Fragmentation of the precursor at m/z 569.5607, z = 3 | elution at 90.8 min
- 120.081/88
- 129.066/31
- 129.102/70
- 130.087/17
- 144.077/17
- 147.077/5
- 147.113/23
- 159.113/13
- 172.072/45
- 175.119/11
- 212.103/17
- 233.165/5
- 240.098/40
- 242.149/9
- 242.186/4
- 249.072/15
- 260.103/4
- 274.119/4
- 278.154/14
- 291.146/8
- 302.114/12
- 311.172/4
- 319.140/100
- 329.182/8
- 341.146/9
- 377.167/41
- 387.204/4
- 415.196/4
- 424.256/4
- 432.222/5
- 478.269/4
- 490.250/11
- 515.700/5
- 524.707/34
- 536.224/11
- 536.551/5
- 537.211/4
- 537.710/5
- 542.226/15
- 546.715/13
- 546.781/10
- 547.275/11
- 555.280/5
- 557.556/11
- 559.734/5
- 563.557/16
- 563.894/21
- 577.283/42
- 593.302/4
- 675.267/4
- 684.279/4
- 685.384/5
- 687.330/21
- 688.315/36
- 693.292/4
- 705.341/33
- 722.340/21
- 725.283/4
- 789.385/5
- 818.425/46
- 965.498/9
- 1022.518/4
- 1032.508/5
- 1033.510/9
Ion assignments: y1-H2O (129.10); y1-NH3 (130.09); y1 (147.11); b2-H2O (240.10); b3-H2O (341.15); y10++ (559.73); prec-H2O+++ (563.56); prec-NH3+++ (563.89); y13-CH4SO++ (693.29); y13++ (725.28)
Candidate: EQTDDGVSVEDTVM(ox)K and a calcium ion in place of two protons (+37.947 Da), position not fixed by the fragments
Certainty: very low, 30%
Observed mass: 1705.660 Da

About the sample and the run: The sample material stems from Arabidopsis thaliana. The sample: material: seedling nuclei; time: 10 days old; genotype: DEK3-GFP wild type; treatment: GFP immunoprecipitation; extract: anti-GFP pull-down of cross-linked nuclear extract. Proteins were digested with trypsin. The spectra come from Q Exactive, and fragmentation was by HCD.